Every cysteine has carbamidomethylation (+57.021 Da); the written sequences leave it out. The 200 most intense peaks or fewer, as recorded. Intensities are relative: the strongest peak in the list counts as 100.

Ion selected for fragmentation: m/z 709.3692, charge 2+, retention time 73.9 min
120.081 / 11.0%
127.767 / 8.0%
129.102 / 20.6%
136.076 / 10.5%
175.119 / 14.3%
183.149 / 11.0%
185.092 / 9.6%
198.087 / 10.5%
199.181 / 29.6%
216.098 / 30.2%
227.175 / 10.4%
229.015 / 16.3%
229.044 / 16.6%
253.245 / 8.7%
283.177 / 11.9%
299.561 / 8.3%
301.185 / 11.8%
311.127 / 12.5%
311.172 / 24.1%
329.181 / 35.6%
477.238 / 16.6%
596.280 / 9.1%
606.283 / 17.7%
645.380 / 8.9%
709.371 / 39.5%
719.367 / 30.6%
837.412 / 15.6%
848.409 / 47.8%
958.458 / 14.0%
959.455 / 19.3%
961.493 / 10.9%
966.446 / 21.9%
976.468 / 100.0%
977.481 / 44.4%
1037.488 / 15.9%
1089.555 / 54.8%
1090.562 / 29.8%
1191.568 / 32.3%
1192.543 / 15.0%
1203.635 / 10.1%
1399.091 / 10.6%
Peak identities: 175.119 y1+ | 198.087 b2-H2O+ | 199.181 LI-CO internal | 216.098 b2+ | 227.175 LI internal | 301.185 a3+ | 311.172 b3-H2O+ | 329.181 b3+ | 477.238 y4+ | 606.283 y5+ | 709.371 p++ | 719.367 y6+ | 848.409 y7+ | 958.458 y8-H2O+ | 976.468 y8+ | 1089.555 y9+ | 1090.562 y9+ M+1
Potential peptides: {"NTLIQELESSQR": "99%"}
PTMs: none
Formula: C58H100N18O23
Precursor error: +2.1 ppm
Bonds covered: 8 of 11
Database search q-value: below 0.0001
Measured neutral mass: 1416.724 Da

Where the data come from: Source organism: Homo sapiens. The sample: material: frontal cortex; clinical group: Alzheimer's disease. Enzymatic digestion was performed using trypsin. These are HCD spectra acquired on Orbitrap Eclipse.